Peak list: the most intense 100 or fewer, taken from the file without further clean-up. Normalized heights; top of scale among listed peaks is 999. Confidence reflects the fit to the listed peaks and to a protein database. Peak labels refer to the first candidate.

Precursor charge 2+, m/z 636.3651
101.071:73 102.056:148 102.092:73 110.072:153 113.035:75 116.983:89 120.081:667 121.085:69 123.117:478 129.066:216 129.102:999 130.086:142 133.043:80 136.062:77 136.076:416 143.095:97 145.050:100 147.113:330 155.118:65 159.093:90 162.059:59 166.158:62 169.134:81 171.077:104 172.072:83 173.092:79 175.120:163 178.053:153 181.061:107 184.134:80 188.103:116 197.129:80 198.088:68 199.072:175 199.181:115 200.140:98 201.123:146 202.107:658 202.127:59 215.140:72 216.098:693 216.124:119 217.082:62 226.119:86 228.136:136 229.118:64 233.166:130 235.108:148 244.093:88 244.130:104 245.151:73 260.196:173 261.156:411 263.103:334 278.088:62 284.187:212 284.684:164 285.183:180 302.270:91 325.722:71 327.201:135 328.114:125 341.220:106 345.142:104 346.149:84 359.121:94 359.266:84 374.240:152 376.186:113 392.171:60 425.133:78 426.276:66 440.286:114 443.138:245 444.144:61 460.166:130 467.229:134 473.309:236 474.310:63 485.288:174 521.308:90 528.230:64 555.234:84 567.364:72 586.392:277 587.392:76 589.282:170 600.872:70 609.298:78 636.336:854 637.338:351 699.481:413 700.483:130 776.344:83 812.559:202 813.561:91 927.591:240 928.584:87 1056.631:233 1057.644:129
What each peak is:
147.113 y1 +K
260.196 y2 +L
359.266 y3 +V
473.309 y4 +N
586.392 y5 +L
699.481 y6 +L
812.559 y7 +I
927.591 y8 +D
1056.631 y9 +E
216.098 b2 +TN
345.142 b3 +E
460.166 b4 +D
129.102 y1-H2O
130.086 y1-NH3
285.183 y5-NH3(2+)
198.088 b2-H2O
199.072 b2-NH3
328.114 b3-NH3
443.138 b4-NH3
555.234 b5-H2O
188.103 a2
327.201 internal LNV
341.220 internal LLN
359.121 internal NED
440.286 internal LLNV
102.056 imm E
444.144 b4-NH3 isotope
474.310 y4 isotope
587.392 y5 isotope
700.483 y6 isotope
813.561 y7 isotope
Proposed sequence: TNEDILLNVLK
How sure: near certain
Competing matches: none close
Mods: none; Formula: C56H98N14O19; Error: +1.9 ppm; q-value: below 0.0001; Neutral mass: 1270.716 Da

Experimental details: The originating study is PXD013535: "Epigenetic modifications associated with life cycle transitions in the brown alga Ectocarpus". The sample originates from Ectocarpus siliculosus. Sample conditions: strain: Ec32; material: histones from isolated nuclei; extract: acid-extracted histones, SDS-PAGE gel band, protease digest. The digestion used trypsin. Tandem mass spectra were obtained on Q Exactive HF-X by means of HCD fragmentation.